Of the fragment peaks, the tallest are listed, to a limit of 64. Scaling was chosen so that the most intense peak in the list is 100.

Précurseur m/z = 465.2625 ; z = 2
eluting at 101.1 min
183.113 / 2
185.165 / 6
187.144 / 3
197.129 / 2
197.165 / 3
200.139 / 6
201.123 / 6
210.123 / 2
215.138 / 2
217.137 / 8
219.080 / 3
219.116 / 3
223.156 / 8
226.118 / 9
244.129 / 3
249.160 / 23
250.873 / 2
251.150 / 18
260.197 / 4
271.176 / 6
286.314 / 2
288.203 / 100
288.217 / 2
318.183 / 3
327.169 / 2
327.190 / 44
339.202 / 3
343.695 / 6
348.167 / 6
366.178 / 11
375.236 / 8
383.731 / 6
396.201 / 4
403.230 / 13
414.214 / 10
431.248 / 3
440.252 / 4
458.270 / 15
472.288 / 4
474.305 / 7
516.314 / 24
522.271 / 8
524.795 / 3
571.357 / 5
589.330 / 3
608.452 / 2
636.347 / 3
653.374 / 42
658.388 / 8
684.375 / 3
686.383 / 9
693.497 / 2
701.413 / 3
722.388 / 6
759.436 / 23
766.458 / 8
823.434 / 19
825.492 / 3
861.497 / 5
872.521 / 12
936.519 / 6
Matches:
  YLHLDLR (99%)
Modified residues: none
Formula: C43H68N12O11
Theoretical neutral mass: 928.5131 Da
Precursor mass error: -2.8 ppm
Explained intensity: 56%
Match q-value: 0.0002
Organism: Chlorobaculum tepidum
Measured neutral mass: 928.510 Da
Order not fixed by the main ion series: L6-R7
Peak annotations:
183.113 / 2 "unassigned"
185.165 / 6 "unassigned"
187.144 / 3 "unassigned"
197.129 / 2 "unassigned"
197.165 / 3 "unassigned"
200.139 / 6 "unassigned"
201.123 / 6 "unassigned"
210.123 / 2 "unassigned"
215.138 / 2 "unassigned"
217.137 / 8 "unassigned"
219.080 / 3 "unassigned"
219.116 / 3 "unassigned"
223.156 / 8 "internal LH-CO"
226.118 / 9 "unassigned"
244.129 / 3 "unassigned"
249.160 / 23 "a2"
250.873 / 2 "unassigned"
251.150 / 18 "internal LH"
260.197 / 4 "unassigned"
271.176 / 6 "y2-NH3"
286.314 / 2 "unassigned"
288.203 / 100 "y2"
288.217 / 2 "unassigned"
318.183 / 3 "y5-H2O++"
327.169 / 2 "unassigned"
327.190 / 44 "y5++"
339.202 / 3 "unassigned"
343.695 / 6 "unassigned"
348.167 / 6 "unassigned"
366.178 / 11 "internal HLD"
375.236 / 8 "unassigned"
383.731 / 6 "y6++"
396.201 / 4 "b3-H2O"
403.230 / 13 "y3"
414.214 / 10 "b3"
431.248 / 3 "unassigned"
440.252 / 4 "unassigned"
458.270 / 15 "unassigned"
472.288 / 4 "unassigned"
474.305 / 7 "unassigned"
516.314 / 24 "y4"
522.271 / 8 "unassigned"
524.795 / 3 "unassigned"
571.357 / 5 "unassigned"
589.330 / 3 "unassigned"
608.452 / 2 "unassigned"
636.347 / 3 "y5-NH3"
653.374 / 42 "y5"
658.388 / 8 "unassigned"
684.375 / 3 "unassigned"
686.383 / 9 "unassigned"
693.497 / 2 "unassigned"
701.413 / 3 "unassigned"
722.388 / 6 "unassigned"
759.436 / 23 "unassigned"
766.458 / 8 "y6"
823.434 / 19 "unassigned"
825.492 / 3 "unassigned"
861.497 / 5 "unassigned"
872.521 / 12 "unassigned"
936.519 / 6 "unassigned"
Probable co-eluting peptide: ITDKLTSLM(+15.99)SLR/3 at m/z 465.26, with 215.138 b2 | 375.236 y3 | 522.271 y4 | 722.388 y6 | 823.434 y7 | 936.519 y8

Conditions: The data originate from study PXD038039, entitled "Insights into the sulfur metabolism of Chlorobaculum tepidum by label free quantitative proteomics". Derived from Chlorobaculum tepidum TLS. Conditions of this sample: material: whole cell lysate; time: 40 hours post incubation. The protease here was trypsin. Peptides were fragmented with HCD.